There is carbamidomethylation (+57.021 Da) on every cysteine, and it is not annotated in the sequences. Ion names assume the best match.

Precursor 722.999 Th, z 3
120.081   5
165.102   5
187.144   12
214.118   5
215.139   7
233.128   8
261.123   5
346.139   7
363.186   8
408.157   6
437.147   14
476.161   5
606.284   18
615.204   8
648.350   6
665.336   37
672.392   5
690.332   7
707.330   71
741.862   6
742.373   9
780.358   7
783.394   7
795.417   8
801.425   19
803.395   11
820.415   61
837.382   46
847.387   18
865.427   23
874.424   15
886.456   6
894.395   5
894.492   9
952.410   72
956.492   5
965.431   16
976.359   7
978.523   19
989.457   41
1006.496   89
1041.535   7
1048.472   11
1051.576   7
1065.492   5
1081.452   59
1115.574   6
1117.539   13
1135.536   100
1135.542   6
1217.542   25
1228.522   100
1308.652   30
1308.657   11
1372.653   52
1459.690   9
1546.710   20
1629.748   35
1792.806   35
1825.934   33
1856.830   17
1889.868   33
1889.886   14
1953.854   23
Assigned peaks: 363.19 [y3 +SEK], 865.43 [y7], 978.52 [y8 +I], 1115.57 [y9 +H], 1372.65 [y11 +PC], 1459.69 [y12 +S], 1546.71 [y13 +S], 847.39 [y14++ +M(+15.99)], 1856.83 [y15 +Y], 1953.85 [y16 +P], 214.12 [b2 +VN], 606.28 [y5-NH3], 672.39 [y6-CH4SO], 1051.58 [y9-CH4SO], 1308.66 [y11-CH4SO], 1629.75 [y14-CH4SO], 1889.87 [y16-CH4SO], 894.40 [b15-NH3++]
Proposed peptide: VNPYM(+15.99)SSPCHIELM(+15.99)ISEK
Posterior probability: 99%
Calculated monoisotopic mass: 2165.9795 Da
Intensity explained: 23%
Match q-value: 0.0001
Protein's organism: Chlamydomonas reinhardtii
Order taken from the database: V1-N2, P8-C9, E12-I15, S16-K18
Likely co-fragmented peptide: FCEWITSTENR (2+, m/z 721.82): 437.15 [b3], 707.33 [y6], 820.42 [y7], 1006.50 [y8], 1135.54 [y9]

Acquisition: The biological material was derived from Chlamydomonas reinhardtii. Cells disrupted with glass beads; membrane-enriched pellet solubilized in SDS/Laemmli, stacked in NuPAGE gel, in-gel trypsin digestion; nanoLC-MS/MS on a C18 column with 120-min gradient, Q Exactive HF, label-free. Experimental condition: material: cells, membrane-enriched pellet; treatment: control (UV-B blocked); time: 16 h; medium: High Salt Medium. Peptides were produced with trypsin as the protease. The data come from Q Exactive HF.